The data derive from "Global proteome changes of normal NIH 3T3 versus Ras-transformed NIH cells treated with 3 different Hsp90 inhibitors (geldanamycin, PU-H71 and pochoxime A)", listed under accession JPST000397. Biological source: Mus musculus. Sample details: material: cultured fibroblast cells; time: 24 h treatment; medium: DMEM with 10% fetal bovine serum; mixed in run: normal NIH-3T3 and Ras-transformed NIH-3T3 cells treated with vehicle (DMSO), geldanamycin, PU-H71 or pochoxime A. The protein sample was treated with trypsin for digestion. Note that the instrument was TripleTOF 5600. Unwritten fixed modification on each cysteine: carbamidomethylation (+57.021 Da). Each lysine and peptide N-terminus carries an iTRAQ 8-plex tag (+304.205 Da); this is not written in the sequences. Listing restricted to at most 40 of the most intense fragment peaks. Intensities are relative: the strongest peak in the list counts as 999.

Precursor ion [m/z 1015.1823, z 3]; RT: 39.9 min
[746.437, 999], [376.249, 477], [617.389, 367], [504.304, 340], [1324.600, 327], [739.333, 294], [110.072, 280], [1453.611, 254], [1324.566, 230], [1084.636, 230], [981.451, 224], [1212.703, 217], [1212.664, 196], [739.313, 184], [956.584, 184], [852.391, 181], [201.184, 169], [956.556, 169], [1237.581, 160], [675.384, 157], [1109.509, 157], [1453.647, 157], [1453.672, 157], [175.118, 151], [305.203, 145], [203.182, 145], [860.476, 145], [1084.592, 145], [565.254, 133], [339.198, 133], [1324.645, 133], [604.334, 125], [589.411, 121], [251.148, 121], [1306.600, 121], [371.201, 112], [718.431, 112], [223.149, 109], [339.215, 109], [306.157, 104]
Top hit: AQLEPLQQHLQESQQEISSMQMR [very high]
Calculated mass: 3042.5170 Da; Precursor error: +2.7 ppm; Intensity explained: 64%; Bonds covered: 18 of 22; Protein match: Epidermal growth factor receptor substrate 15 (Eps15, P42567); Position in protein: 473-495; Observed mass: 3042.525 Da; Order not fixed by the main ion series: P5-L6, L10-Q11, M20-Q21
Peak assignments: 110.072 imm H | 175.118 y1 | 306.157 y2 | 376.249 b1 | 504.304 b2 | 565.254 y4 | 617.389 b3 | 675.384 b9(2+) | 739.313 y6 | 746.437 b4 | 852.391 y7 | 860.476 b12(2+) | 956.584 b6 | 981.451 y8 | 1084.636 b7 | 1109.509 y9 | 1212.703 b8 | 1237.581 y10 | 1306.600 y11-18 | 1324.600 y11 | 1453.647 y12